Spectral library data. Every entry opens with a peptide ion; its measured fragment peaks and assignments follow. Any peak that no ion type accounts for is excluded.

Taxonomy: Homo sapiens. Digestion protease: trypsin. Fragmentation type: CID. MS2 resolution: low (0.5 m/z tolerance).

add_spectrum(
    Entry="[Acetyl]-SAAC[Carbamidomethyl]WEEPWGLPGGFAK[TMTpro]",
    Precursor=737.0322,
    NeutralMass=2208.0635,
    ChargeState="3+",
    ms2=[(272.26, 3, "b_3"), (432.10, 10, "b_4"), (440.70, 100, "y_6(2+)"), (451.30, 31, "y_1"), (452.39, 7, "y_1 iso1"), (522.44, 51, "y_2"), (526.01, 15, "y_8(2+)"), (618.23, 6, "b_5"), (656.43, 5, "b_11-18(2+)"), (665.46, 9, "b_11(2+)"), (667.64, 60, "y_10(2+)"), (719.32, 4, "a_6"), (726.48, 8, "y_4"), (747.32, 10, "b_6"), (770.96, 10, "b_14(2+)"), (783.46, 5, "y_5"), (796.50, 32, "y_12(2+)"), (844.57, 17, "b_15(2+)"), (876.36, 18, "b_7"), (877.44, 4, "b_7 iso1"), (879.94, 12, "b_16(2+)"), (880.65, 34, "y_6"), (881.72, 12, "y_6 iso1"), (889.59, 25, "y_13(2+)"), (969.58, 11, "y_14(2+)"), (1216.49, 6, "b_10"), (1217.64, 4, "b_10 iso1"), (1329.67, 32, "b_11"), (1330.73, 12, "b_11 iso1")]
)
Estimated confidence: confident, 99%

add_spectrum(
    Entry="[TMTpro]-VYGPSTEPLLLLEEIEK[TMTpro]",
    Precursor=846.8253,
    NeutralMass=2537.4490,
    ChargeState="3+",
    ms2=[(404.43, 13, "b_1"), (451.46, 56, "y_1"), (452.47, 9, "y_1 iso1"), (562.52, 17, "y_2-18"), (567.50, 8, "b_2"), (580.58, 100, "y_2"), (581.55, 18, "y_2 iso1"), (624.84, 10, "b_9(2+)"), (675.66, 3, "y_3-18"), (681.80, 48, "b_10(2+)"), (693.67, 26, "y_3"), (694.68, 7, "y_3 iso1"), (738.07, 47, "b_11(2+)"), (751.44, 3, "y_10(2+)"), (794.94, 86, "b_12(2+)"), (804.69, 4, "y_4-18"), (808.69, 9, "b_5"), (809.64, 4, "b_5 iso1"), (822.70, 15, "y_4"), (823.69, 6, "y_4 iso1"), (859.14, 19, "b_13(2+)"), (914.89, 4, "b_14-18(2+)"), (923.97, 89, "b_14(2+)"), (933.81, 3, "y_5-18"), (951.71, 13, "y_5"), (952.71, 6, "y_5 iso1"), (1038.78, 26, "b_7"), (1039.80, 13, "b_7 iso1"), (1064.85, 6, "y_6"), (1248.97, 5, "b_9"), (1249.89, 4, "b_9 iso1"), (1362.05, 13, "b_10"), (1363.04, 10, "b_10 iso1"), (1475.21, 12, "b_11"), (1476.19, 10, "b_11 iso1")]
)
Estimated confidence: confident, 99%

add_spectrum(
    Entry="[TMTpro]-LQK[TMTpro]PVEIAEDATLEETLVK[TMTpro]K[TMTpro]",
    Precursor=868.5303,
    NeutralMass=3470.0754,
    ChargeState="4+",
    ms2=[(451.33, 99, "y_1"), (489.96, 100, "b_3(2+)"), (587.86, 42, "b_5(2+)"), (599.06, 55, "y_5(2+)"), (652.57, 88, "b_6(2+)"), (663.66, 50, "y_6(2+)"), (728.17, 55, "y_7(2+)"), (744.45, 35, "b_8(2+)"), (784.75, 40, "y_8(2+)"), (835.20, 70, "y_9(2+)"), (883.70, 45, "y_2"), (902.23, 60, "b_11(2+)"), (952.84, 81, "b_12(2+)"), (982.81, 37, "y_3"), (1138.44, 39, "b_15(2+)"), (1247.61, 78, "y_17(2+)")]
)
Estimated confidence: confident, 99%

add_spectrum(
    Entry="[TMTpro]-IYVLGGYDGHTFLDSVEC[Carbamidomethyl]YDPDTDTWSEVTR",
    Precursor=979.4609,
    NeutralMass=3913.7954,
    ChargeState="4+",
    ms2=[(375.27, 5, "y_3"), (504.32, 5, "y_4"), (591.40, 17, "y_5"), (592.37, 5, "y_5 iso1"), (654.10, 42, "y_11(2+)"), (711.67, 12, "y_12(2+)"), (741.00, 4, "b_11(2+)"), (777.52, 11, "y_6"), (778.42, 4, "y_6 iso1"), (793.63, 6, "b_4"), (814.71, 10, "b_12(2+)"), (871.31, 30, "b_13(2+)"), (873.17, 11, "y_14(2+)"), (878.56, 8, "y_7"), (879.51, 4, "y_7 iso1"), (928.78, 20, "b_14(2+) or y_15-18(2+)"), (937.76, 5, "y_15(2+)"), (963.30, 10, "b_15-18(2+)"), (993.58, 6, "y_8"), (994.59, 5, "y_8 iso1"), (1012.85, 24, "b_16-18(2+)"), (1021.91, 34, "b_16(2+)"), (1086.44, 48, "b_17(2+)"), (1094.54, 8, "y_9"), (1095.62, 4, "y_9 iso1"), (1166.47, 18, "b_18(2+)"), (1288.73, 4, "y_11-18"), (1289.74, 4, "y_11-18 iso1"), (1305.59, 71, "b_20(2+)"), (1306.45, 100, "y_11"), (1421.75, 10, "y_12")]
)
Estimated confidence: confident, 99%